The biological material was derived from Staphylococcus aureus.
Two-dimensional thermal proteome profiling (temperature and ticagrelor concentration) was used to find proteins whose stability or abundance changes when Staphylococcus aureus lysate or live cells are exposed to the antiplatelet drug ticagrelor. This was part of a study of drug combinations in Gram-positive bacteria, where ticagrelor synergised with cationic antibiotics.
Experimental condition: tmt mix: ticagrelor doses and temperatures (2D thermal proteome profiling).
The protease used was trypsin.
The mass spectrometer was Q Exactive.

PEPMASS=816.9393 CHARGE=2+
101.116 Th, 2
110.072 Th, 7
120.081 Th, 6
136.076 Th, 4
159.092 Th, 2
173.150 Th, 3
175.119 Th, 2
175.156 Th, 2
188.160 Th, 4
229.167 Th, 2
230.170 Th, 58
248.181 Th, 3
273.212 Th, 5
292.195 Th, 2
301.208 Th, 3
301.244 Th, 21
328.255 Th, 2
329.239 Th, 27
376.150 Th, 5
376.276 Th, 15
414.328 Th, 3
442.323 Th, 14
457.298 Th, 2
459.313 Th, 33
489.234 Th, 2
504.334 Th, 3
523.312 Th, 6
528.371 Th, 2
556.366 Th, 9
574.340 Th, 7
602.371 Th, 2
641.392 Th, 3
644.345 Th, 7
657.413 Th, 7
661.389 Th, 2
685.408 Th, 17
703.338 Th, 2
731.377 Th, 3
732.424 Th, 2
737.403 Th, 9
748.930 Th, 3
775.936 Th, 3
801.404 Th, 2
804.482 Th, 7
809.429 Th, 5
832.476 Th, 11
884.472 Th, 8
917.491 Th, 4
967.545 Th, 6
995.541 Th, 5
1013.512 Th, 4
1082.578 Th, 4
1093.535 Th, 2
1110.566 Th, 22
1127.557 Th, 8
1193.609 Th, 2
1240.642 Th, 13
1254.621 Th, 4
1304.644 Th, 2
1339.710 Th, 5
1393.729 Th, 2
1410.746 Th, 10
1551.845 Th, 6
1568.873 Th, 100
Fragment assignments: y1 +K[TMT6plex] at 376.276, y2 +M[Oxidation] at 523.312, y4 +YD at 801.404, y8 at 1304.644, b1 +[TMT6plex]-V at 329.239, b2 +L at 442.323, b3 +N at 556.366, b4 +E at 685.408, b5 +F at 832.476, b6 +Y at 995.541, b7 +D at 1110.566, y2-64 at 459.313, y3-64 at 574.340, y4-64 at 737.403, y5-64 at 884.472, y6-64 at 1013.512, y7-64 at 1127.557, y8-64 at 1240.642, b7-17 at 1093.535, b8-64 at 1193.609, a1 at 301.244, a2 at 414.328, a3 at 528.371, a4 at 657.413, a5 at 804.482, a6 at 967.545, a7 at 1082.578, imm. F at 120.081, imm. Y at 136.076, tag ion at 230.170
Hits:
#1 [TMT6plex]-VLNEFYDM[Oxidation]K[TMT6plex] | 0.99
Elemental formula: C69[13C]8H119N13[15N]2O21S; Calculated mass: 1631.8635 Da; Mass error: +0.3 ppm; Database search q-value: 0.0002; Precursor neutral mass: 1631.864 Da; Order taken from the database: none